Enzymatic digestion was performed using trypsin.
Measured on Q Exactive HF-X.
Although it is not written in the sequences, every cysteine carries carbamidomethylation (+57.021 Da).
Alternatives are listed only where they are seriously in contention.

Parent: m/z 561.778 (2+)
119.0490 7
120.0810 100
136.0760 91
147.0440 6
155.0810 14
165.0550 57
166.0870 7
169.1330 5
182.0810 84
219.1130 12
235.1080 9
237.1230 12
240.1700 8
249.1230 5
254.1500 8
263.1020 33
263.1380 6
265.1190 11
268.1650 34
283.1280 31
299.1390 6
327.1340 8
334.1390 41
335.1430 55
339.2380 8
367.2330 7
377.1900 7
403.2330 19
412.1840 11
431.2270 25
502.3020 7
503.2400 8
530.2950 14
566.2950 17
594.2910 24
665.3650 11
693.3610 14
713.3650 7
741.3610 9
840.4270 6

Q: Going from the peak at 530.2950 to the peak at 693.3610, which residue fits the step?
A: Here the gap is 163.0660, a match for tyrosine (Y) with its residue mass of 163.0633.

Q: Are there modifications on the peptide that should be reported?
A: The answer is no.

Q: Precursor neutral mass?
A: The calculation (m/z − 1.00728) × 2 returns 1121.541 Da.

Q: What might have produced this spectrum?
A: {"VPGLYYFTY": 0.99}

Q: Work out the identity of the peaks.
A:
m/z 120.0810: imm F
m/z 136.0760: imm Y
m/z 155.0810: internal-PG
m/z 169.1330: a2
m/z 182.0810: y1
m/z 249.1230: internal-FT
m/z 254.1500: b3
m/z 265.1190: y2-H2O
m/z 268.1650: internal-PGL
m/z 283.1280: y2
m/z 299.1390: internal-YY-CO
m/z 327.1340: internal-YY
m/z 339.2380: a4
m/z 367.2330: b4
m/z 412.1840: y3-H2O
m/z 431.2270: internal-PGLY
m/z 502.3020: a5
m/z 530.2950: b5
m/z 594.2910: internal-PGLYY
m/z 665.3650: a6
m/z 693.3610: b6
m/z 741.3610: internal-PGLYYF
m/z 840.4270: b7

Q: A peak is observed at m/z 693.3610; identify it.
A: At m/z 693.3610 the ion is b6, which denotes the first 6 residues (VPGLYY), charge 1+.

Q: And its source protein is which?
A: Complement C1q subcomponent subunit B (C1QB, P02746, Homo sapiens), residues 164 to 172; the same sequence is also encoded elsewhere (other genes: 1).